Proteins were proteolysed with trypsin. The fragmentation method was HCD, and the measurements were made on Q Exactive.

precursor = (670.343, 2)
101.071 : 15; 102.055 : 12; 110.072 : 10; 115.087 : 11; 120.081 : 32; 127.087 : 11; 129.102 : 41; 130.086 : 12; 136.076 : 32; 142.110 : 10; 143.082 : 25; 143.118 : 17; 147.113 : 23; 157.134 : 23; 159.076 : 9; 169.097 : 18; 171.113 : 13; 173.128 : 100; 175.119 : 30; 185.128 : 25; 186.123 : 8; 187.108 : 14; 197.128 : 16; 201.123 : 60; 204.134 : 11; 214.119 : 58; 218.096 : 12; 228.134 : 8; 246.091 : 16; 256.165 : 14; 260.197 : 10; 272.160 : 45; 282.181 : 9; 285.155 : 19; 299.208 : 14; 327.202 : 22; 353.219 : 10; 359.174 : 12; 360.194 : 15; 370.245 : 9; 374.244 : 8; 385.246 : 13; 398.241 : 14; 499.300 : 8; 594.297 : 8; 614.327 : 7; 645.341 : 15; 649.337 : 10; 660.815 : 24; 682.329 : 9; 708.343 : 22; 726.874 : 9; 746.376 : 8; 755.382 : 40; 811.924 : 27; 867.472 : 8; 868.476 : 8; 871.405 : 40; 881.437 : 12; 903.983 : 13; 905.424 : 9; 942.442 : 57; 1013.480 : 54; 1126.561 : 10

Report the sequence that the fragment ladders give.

Neutral precursor mass: 1338.671 Da, from m/z 670.343 at charge 2+.

y ions, from the C-terminus, starting at water plus a proton (19.018):
y1 175.119: +156.101 = R
y ion 594.297: +419.178 = a stretch of undetermined residues
y ion 708.343: +114.046 = N
y ion 871.405: +163.062 = Y
y ion 942.442: +71.037 = A
y ion 1013.480: +71.038 = A
y ion 1126.561: +113.081 = L/I
From the final y ion to the full peptide (MH+): 213.12 = a gap that may be G + R, or N + V (this step gives no order)

b ladder, read from the N-terminal end, beginning with a proton (1.007):
b2 143.082: +142.075 = perhaps A + A
b3 214.119: +71.037 = A
b4 327.202: +113.083 = L/I
b5 398.241: +71.039 = A
b ion 746.376: +348.135 = a stretch of undetermined residues

These steps get as far as [142.075]ALAAYN[419.178]R, leaving the gaps open. Any L could be I.

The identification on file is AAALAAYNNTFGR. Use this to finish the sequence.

- AA: calculated 142.074, observed 142.075
- NTFG: calculated 419.180, observed 419.178
Whole peptide: calculated 1338.668 Da, measured 1338.671.

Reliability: 99%
Fragment annotation: 175.119 y1; 594.297 y5; 708.343 y6; 871.405 y7; 942.442 y8; 1013.480 y9; 1126.561 y10; 143.082 b2; 214.119 b3; 327.202 b4; 398.241 b5; 746.376 b8; 614.327 b7-H2O; 115.087 a2; 186.123 a3; 299.208 a4; 370.245 a5; 256.165 int(AAL); 120.081 imm(F); 136.076 imm(Y)